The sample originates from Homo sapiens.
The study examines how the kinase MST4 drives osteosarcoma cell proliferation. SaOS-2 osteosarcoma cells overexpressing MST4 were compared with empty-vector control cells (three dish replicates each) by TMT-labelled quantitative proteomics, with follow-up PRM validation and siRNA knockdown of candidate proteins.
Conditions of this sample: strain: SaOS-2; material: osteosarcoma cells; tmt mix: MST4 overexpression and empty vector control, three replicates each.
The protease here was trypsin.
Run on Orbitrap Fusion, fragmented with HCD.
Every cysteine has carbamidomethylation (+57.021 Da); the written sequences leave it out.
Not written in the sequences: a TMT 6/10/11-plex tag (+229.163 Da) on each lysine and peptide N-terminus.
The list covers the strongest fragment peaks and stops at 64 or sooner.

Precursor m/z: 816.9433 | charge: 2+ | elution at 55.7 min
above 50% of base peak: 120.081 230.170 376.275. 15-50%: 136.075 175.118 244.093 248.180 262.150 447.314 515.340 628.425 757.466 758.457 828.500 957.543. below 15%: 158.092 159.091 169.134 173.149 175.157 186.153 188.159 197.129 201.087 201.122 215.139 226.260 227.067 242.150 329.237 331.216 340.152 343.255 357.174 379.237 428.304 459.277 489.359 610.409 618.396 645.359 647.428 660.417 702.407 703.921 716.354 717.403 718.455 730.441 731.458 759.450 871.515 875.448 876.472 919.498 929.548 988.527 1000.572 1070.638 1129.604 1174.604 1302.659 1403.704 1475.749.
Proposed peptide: TQWILEEIESR (confidence 99%)
PTMs: only the fixed ones
Molecular formula: C70[13C]4H118N17[15N]O23
Mass error: -0.1 ppm
Cleavages seen: 9 of 10
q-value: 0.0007
Source protein: Intron Large complex component GCFC2 (GCFC2, P16383)
Assigned peaks: {"175.12": "y1", "262.15": "y2", "875.45": "y7", "988.53": "y8", "1174.60": "y9", "1302.66": "y10", "331.22": "b1", "459.28": "b2", "645.36": "b3", "871.52": "b5", "1000.57": "b6", "1129.60": "b7", "158.09": "y1-NH3", "159.09": "imm. W", "230.17": "intact tag"}